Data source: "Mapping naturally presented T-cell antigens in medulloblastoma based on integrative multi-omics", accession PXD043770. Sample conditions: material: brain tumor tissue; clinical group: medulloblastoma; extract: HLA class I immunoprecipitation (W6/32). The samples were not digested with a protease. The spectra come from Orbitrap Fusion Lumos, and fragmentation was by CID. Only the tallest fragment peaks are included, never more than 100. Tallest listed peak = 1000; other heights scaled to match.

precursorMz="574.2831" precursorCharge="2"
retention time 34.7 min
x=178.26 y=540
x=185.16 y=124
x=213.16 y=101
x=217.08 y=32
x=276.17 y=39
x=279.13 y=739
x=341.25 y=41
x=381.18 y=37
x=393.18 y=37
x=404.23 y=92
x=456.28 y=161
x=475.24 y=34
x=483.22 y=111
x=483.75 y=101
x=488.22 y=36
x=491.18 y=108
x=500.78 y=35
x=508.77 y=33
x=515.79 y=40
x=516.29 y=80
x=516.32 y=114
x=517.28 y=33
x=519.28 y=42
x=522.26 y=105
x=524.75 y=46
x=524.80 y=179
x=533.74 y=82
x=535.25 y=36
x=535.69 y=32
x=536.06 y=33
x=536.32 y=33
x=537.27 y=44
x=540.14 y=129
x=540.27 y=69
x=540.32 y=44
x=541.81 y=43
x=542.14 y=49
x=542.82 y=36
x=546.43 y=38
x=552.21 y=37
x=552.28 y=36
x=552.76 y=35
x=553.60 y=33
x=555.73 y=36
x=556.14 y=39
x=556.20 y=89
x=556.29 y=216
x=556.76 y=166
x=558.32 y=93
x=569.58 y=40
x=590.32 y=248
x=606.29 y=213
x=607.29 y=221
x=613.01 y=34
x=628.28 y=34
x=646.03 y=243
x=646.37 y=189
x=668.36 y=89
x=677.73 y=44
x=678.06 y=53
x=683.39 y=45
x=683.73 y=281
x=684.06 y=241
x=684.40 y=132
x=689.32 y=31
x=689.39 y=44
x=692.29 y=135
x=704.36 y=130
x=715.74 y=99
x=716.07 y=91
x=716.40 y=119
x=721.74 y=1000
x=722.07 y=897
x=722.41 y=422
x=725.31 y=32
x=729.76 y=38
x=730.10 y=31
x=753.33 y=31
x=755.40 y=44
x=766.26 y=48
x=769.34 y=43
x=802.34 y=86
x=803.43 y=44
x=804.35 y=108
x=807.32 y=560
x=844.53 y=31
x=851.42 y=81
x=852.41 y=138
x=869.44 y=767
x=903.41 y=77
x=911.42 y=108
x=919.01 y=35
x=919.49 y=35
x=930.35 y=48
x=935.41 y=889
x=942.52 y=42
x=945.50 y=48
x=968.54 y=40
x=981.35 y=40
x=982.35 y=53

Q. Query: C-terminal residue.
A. Tyrosine, written Y.

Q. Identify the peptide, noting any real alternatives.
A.
* VLKDPDSNPY	0.99

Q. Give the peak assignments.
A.
* 185.16 = a2
* 213.16 = b2
* 279.13 = y2
* 341.25 = b3
* 393.18 = y3
* 456.28 = b4
* 483.75 = b9++
* 524.75 = y9++
* 668.36 = b6
* 692.29 = y6
* 755.40 = b7
* 807.32 = y7
* 851.42 = b8-H2O
* 852.41 = b8-NH3
* 869.44 = b8
* 935.41 = y8

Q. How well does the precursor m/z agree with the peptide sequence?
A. Error -3.5 ppm vs. calculated m/z 574.2851.